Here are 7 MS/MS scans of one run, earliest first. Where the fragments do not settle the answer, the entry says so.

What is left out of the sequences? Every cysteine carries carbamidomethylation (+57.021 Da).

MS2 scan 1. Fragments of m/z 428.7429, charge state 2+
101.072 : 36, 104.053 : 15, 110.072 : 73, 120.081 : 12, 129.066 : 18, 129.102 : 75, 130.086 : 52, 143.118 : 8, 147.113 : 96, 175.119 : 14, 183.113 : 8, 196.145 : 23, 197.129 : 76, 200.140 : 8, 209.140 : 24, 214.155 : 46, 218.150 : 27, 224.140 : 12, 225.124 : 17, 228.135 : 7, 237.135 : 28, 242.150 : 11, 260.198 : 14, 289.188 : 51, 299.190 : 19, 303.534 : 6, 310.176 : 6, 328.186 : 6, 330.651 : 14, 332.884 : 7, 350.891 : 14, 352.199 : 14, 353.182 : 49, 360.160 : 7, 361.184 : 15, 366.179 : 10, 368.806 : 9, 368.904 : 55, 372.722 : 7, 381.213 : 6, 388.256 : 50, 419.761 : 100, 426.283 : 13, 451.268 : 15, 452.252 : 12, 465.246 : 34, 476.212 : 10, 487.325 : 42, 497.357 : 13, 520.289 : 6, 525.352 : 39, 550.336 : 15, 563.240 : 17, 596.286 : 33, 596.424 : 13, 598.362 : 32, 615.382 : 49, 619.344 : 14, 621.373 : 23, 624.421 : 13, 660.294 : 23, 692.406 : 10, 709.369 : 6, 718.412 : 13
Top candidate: HVEVMIK via the M+1 peak - 0.98
Chemical formula: C38H66N10O10S | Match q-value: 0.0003 | Stretches of unproven order: none
Labelled peaks:
* 104.053 = immonium M
* 110.072 = immonium H
* 129.102 = y1-H2O
* 130.086 = y1-NH3
* 147.113 = y1
* 209.140 = a2
* 237.135 = b2
* 260.198 = y2
* 310.176 = y5++
* 328.186 = internal VEV
* 360.160 = internal EVM
* 366.179 = b3
* 465.246 = b4
* 596.286 = b5
* 619.344 = y5
* 709.369 = b6
* 718.412 = y6

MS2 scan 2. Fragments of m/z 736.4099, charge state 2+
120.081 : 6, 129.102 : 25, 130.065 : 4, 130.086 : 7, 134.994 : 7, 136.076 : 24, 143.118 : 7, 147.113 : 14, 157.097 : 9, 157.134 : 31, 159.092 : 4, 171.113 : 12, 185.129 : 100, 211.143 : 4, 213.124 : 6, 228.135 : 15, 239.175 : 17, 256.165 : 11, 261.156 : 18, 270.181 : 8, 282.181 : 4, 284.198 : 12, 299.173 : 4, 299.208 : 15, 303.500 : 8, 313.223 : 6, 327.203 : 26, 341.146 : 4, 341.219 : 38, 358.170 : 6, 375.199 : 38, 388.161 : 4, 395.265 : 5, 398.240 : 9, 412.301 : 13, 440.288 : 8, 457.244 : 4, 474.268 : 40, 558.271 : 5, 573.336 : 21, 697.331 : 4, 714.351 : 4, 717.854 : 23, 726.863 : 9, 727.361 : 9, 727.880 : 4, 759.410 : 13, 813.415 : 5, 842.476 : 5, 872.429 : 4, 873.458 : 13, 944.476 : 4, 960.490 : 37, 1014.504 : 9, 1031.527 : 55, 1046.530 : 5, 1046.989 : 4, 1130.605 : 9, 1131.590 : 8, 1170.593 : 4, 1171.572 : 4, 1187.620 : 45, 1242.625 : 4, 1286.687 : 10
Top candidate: IAVGVASNWVVNNK via the M+1 peak - 0.99
Chemical formula: C66H107N19O19 | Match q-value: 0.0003 | Stretches of unproven order: I1-A2
Labelled peaks:
* 129.102 = y1-H2O
* 130.086 = y1-NH3
* 143.118 = internal AV-CO
* 147.113 = y1
* 157.097 = internal VG
* 157.134 = a2
* 159.092 = immonium W
* 171.113 = internal AV
* 185.129 = b2
* 228.135 = internal AVG
* 256.165 = internal VGV
* 261.156 = y2
* 284.198 = b3
* 313.223 = a4
* 327.203 = internal AVGV
* 341.219 = b4
* 358.170 = y3-NH3
* 375.199 = y3
* 388.161 = internal SNW
* 440.288 = b5
* 457.244 = y4-NH3
* 474.268 = y4
* 573.336 = y5
* 759.410 = y6
* 873.458 = y7
* 960.490 = y8
* 1014.504 = y9-NH3
* 1031.527 = y9
* 1130.605 = y10
* 1170.593 = y11-NH3
* 1187.620 = y11
* 1286.687 = y12

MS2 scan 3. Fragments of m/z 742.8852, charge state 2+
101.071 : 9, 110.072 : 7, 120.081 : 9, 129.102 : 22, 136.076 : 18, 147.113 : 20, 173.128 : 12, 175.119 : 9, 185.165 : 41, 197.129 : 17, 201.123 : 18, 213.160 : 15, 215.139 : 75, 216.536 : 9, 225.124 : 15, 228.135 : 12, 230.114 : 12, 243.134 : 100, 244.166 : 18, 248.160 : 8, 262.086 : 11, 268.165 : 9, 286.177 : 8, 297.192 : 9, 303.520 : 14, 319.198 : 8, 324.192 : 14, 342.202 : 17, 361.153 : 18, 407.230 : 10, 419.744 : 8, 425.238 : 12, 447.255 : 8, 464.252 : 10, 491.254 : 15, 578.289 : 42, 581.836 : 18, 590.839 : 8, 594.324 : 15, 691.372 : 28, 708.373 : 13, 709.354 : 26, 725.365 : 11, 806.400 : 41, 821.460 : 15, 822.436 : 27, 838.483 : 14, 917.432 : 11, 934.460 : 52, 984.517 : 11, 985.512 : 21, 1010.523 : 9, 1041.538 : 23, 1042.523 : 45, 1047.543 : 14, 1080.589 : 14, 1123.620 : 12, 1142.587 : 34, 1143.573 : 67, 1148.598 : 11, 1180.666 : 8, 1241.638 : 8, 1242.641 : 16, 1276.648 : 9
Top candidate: ELVTGYLN(+0.98)FQATK - 0.95
Chemical formula: C68H105N15O22 | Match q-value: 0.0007 | Stretches of unproven order: E1-L2
Labelled peaks:
* 101.071 = immonium Q
* 120.081 = immonium F
* 129.102 = y1-H2O
* 136.076 = immonium Y
* 147.113 = y1
* 173.128 = internal VT-CO
* 185.165 = internal LV-CO
* 201.123 = internal VT
* 213.160 = internal LV
* 215.139 = a2
* 225.124 = b2-H2O
* 243.134 = b2
* 248.160 = y2
* 319.198 = y3
* 324.192 = b3-H2O
* 342.202 = b3
* 425.238 = b4-H2O
* 447.255 = y4
* 594.324 = y5
* 709.354 = y6
* 822.436 = y7
* 985.512 = y8
* 1042.523 = y9
* 1143.573 = y10
* 1242.641 = y11

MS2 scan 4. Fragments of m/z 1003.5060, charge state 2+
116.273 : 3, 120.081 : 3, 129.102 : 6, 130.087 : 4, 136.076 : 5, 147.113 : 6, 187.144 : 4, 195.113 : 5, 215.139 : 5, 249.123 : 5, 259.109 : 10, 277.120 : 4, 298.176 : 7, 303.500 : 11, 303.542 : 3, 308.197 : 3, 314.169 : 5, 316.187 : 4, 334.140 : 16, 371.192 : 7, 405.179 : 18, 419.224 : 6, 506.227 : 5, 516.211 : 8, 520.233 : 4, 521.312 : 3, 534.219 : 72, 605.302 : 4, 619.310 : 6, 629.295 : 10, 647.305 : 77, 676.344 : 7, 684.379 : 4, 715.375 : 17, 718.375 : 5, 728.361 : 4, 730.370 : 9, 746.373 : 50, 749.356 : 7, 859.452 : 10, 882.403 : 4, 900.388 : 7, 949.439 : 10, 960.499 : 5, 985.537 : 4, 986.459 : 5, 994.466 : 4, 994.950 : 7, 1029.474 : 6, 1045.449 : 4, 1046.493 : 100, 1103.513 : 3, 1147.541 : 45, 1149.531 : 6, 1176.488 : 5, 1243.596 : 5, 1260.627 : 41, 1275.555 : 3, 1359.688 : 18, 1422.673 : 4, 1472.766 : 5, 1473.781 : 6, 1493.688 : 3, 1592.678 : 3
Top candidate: (+42.01)-AYGAELVLTPGSEGMNGAVK - 0.85
Chemical formula: C87H140N22O30S | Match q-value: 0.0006 | Stretches of unproven order: A1-Y2, G11-E13, G14-V19
Labelled peaks:
* 129.102 = y1-H2O
* 130.087 = y1-NH3
* 136.076 = immonium Y
* 147.113 = y1
* 187.144 = internal LT-CO
* 215.139 = internal LT
* 249.123 = a2
* 259.109 = b2-H2O
* 277.120 = b2
* 314.169 = internal AEL
* 334.140 = b3
* 371.192 = internal GAEL
* 405.179 = b4
* 506.227 = a5
* 516.211 = b5-H2O
* 534.219 = b5
* 619.310 = a6
* 629.295 = b6-H2O
* 647.305 = b6
* 676.344 = y7
* 718.375 = a7
* 728.361 = b7-H2O
* 746.373 = b7
* 859.452 = b8
* 949.439 = y10
* 960.499 = b9
* 1029.474 = y11-NH3
* 1046.493 = y11
* 1147.541 = y12
* 1243.596 = y13-NH3
* 1260.627 = y13
* 1359.688 = y14
* 1472.766 = y15
* 1473.781 = y15 iso1

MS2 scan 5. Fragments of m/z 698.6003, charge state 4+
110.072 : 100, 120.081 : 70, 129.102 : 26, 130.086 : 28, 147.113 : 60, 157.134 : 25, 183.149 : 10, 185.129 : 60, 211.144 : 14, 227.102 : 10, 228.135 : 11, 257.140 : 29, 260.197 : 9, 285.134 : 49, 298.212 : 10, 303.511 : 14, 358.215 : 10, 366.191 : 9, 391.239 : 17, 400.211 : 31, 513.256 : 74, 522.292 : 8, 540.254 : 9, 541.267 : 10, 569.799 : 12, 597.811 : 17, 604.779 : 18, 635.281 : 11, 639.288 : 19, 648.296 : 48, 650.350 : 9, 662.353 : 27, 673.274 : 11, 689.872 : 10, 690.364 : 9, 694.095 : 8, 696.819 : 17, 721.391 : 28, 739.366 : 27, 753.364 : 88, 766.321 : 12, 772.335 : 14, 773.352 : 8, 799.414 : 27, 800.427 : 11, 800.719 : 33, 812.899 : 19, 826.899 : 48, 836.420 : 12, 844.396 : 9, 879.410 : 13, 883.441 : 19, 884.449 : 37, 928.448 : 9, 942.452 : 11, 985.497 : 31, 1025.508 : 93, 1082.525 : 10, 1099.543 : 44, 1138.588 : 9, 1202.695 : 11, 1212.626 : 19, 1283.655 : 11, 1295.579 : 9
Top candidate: HFVECVLGHESPIFLPEHGVDMIK via the M+1 peak - 0.99
Chemical formula: C127H192N32O35S2 | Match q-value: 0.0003 | Stretches of unproven order: H1-F2, V3-C5, L7-G8, G19-D21
Labelled peaks:
* 110.072 = immonium H
* 120.081 = immonium F
* 129.102 = y1-H2O
* 130.086 = y1-NH3
* 147.113 = y1
* 183.149 = internal PI-CO
* 211.144 = internal PI
* 227.102 = internal PE
* 257.140 = a2
* 260.197 = y2
* 285.134 = b2
* 358.215 = internal PIF
* 366.191 = b3-H2O
* 391.239 = y3
* 400.211 = y7++
* 513.256 = y9++
* 540.254 = b9++
* 569.799 = y10++
* 604.779 = b10++
* 635.281 = internal PEHGVD
* 639.288 = b11-H2O++
* 648.296 = b11++
* 662.353 = y6
* 673.274 = b5
* 694.095 = prec-NH3++++
* 696.819 = b12++
* 753.364 = b13++
* 772.335 = b6
* 799.414 = y7
* 800.719 = b21+++
* 826.899 = b14++
* 844.396 = b22+++
* 883.441 = b15++
* 928.448 = y8
* 942.452 = b8
* 1025.508 = y9
* 1138.588 = y10
* 1295.579 = b11

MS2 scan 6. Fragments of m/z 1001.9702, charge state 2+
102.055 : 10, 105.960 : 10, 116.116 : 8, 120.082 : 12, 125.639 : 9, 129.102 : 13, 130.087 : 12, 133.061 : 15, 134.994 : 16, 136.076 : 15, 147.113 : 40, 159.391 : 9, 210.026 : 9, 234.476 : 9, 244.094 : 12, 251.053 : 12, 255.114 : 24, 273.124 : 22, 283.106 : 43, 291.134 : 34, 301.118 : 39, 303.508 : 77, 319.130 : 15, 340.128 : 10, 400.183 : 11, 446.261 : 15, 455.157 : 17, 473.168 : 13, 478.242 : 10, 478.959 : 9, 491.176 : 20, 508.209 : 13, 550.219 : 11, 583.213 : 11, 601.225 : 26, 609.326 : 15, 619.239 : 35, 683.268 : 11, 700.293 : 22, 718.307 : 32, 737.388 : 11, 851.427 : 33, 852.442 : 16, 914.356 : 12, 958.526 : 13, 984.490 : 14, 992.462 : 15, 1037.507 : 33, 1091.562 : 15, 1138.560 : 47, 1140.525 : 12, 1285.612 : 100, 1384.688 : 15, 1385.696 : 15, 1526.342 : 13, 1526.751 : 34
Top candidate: (+42.01)-EFGDQVFTWNQYDAIK - 0.60
Labelled peaks:
* 102.055 = immonium E
* 120.082 = immonium F
* 129.102 = y1-H2O
* 130.087 = y1-NH3
* 136.076 = immonium Y
* 147.113 = y1
* 244.094 = internal DQ
* 291.134 = a2
* 301.118 = b2-H2O
* 319.130 = b2
* 400.183 = internal GDQV
* 446.261 = y4
* 473.168 = b4-H2O
* 491.176 = b4
* 601.225 = b5-H2O
* 609.326 = y5
* 619.239 = b5
* 700.293 = b6-H2O
* 718.307 = b6
* 737.388 = y6
* 851.427 = y7
* 1037.507 = y8
* 1138.560 = y9
* 1285.612 = y10
* 1384.688 = y11
* 1385.696 = y11 iso1

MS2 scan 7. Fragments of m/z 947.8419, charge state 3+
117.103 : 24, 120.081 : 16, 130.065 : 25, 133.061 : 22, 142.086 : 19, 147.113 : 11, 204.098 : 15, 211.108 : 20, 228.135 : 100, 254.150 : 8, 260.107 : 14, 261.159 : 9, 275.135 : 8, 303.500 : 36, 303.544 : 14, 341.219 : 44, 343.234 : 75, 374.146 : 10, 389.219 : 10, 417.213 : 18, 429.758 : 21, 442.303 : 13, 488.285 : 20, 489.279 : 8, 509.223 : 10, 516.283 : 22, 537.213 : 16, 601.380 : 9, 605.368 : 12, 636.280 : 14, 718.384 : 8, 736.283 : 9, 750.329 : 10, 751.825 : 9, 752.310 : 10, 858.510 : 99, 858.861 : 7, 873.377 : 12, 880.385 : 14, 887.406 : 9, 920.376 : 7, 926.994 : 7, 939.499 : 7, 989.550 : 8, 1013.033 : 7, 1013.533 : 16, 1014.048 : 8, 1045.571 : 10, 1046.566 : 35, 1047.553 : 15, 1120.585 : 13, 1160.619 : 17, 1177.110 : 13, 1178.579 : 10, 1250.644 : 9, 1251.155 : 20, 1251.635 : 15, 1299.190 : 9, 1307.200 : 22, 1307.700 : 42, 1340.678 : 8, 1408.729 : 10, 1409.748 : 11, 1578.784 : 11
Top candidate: VQLFLSQPLHVAEAFNGMPGVYVPVK via the M+1 peak - 0.98
Chemical formula: C134H206N32O34S | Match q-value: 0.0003 | Stretches of unproven order: V1-Q2, S6-Q7, P8-V11, A12-A14, P19-V21, P24-V25
Labelled peaks:
* 120.081 = immonium F
* 147.113 = y1
* 211.108 = b2-NH3
* 228.135 = b2
* 254.150 = internal PGV
* 261.159 = internal LF
* 341.219 = b3
* 343.234 = y3
* 389.219 = internal QLF
* 417.213 = internal PGVY
* 429.758 = y8++
* 442.303 = y4
* 488.285 = b4
* 516.283 = internal PGVYV
* 601.380 = b5
* 605.368 = y5
* 858.510 = y8
* 989.550 = y9
* 1013.033 = y19++
* 1013.533 = y19++ iso1
* 1046.566 = y10
* 1120.585 = y21++
* 1160.619 = y11
* 1177.110 = y22++
* 1250.644 = y23++
* 1251.155 = y23++ iso1
* 1307.200 = y24++
* 1307.700 = y12
* 1578.784 = y15

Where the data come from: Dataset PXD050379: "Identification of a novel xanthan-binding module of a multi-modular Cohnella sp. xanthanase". Species sampled: Cohnella sp. Culture supernatants in LDS buffer, short NuPAGE run, in-gel trypsin digestion; nanoLC C18 110 min gradient on Q Exactive HF-X, positive DDA HCD; MaxQuant LFQ. Experimental condition: strain: 56 VKM B-36720; genome: JAZDQE000000000; material: culture supernatant (secretome); extract: in-gel tryptic digest. The peptides come from proteins digested with trypsin. The technique used to fragment the peptides was HCD.